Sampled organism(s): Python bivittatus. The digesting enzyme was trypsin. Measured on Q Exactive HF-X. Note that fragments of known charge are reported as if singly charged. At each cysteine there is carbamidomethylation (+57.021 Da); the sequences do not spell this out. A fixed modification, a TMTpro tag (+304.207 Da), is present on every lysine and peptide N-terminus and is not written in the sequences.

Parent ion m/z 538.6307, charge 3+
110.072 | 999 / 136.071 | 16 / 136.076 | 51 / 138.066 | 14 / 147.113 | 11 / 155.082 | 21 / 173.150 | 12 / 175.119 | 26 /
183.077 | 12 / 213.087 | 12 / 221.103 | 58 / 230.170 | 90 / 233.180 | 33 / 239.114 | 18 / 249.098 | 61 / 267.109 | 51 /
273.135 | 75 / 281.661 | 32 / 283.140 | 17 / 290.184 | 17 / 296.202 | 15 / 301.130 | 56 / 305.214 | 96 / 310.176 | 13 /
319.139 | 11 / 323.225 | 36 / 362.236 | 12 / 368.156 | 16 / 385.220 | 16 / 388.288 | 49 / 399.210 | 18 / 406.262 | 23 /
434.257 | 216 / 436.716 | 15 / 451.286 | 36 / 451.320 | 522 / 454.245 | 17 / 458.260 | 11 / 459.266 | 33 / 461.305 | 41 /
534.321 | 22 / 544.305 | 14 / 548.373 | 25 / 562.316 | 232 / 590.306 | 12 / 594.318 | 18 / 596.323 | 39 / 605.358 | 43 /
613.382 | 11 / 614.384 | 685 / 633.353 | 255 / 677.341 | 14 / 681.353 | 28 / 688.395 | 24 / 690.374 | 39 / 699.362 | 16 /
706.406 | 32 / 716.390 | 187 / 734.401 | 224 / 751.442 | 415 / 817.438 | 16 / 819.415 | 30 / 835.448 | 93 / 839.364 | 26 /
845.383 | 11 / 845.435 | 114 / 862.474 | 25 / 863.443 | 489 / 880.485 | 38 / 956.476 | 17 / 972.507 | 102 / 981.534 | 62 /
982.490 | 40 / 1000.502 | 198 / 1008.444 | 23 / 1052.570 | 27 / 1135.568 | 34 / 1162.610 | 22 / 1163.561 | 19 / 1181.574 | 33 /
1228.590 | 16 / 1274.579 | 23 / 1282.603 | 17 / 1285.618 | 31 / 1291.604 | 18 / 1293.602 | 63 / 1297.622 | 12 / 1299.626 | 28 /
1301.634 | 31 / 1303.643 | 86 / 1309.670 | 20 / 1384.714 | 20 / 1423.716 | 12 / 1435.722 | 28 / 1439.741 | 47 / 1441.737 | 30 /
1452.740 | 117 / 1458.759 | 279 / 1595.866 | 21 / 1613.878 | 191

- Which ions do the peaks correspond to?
  451.320: y1 | 614.384: y2 | 751.442: y3 | 880.485: y4 | 981.534: y5 | 1052.570: y6 | 434.257: b1 | 562.316: b2 | 633.353: b3 | 734.401: b4 | 863.443: b5 | 1000.502: b6 | 1163.561: b7 | 862.474: y4-H2O | 1162.610: y7-H2O | 544.305: b2-H2O | 716.390: b4-H2O | 845.435: b5-H2O | 982.490: b6-H2O | 406.262: a1 | 534.321: a2 | 605.358: a3 | 706.406: a4 | 835.448: a5 | 972.507: a6 | 1135.568: a7 | 1613.878: parent | 239.114: internal EH-CO | 249.098: internal EH-H2O | 267.109: internal EH | 273.135: internal HY-CO | 301.130: internal HY | 368.156: internal TEH | 110.072: immonium H | 136.076: immonium Y | 305.214: intact tag

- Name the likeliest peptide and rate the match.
    EQATEHYK - 0.99